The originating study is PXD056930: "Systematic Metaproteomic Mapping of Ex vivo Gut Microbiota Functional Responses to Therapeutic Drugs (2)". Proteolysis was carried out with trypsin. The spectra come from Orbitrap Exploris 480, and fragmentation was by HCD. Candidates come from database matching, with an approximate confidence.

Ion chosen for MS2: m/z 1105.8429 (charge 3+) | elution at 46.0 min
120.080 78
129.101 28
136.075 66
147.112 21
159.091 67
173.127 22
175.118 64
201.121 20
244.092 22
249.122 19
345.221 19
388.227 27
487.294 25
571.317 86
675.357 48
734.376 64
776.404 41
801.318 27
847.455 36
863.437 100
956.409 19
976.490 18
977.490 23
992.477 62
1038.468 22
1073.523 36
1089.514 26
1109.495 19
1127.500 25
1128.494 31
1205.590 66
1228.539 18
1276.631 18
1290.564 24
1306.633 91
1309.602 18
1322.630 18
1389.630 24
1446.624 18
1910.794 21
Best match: FDDGSVYPHEGELTFTDVTVNESTGMVNVR
Confidence in the match: 0.90
Modified residues: none; Formula: C143H215N37O52S; Peptide ends: one end was not made by the enzyme; Residues the ladder does not order: F1-D17, V20-N21, G25-M26, N28-V29
Annotation: 120.080 imm F; 136.075 imm Y; 173.127 internal VT-CO; 175.118 y1; 201.121 internal VT; 244.092 internal NE; 249.122 internal TF; 388.227 y3; 487.294 y4; 675.357 y6; 776.404 y7; 863.437 y8; 992.477 y9; 1205.590 y11; 1306.633 y12; 1910.794 b17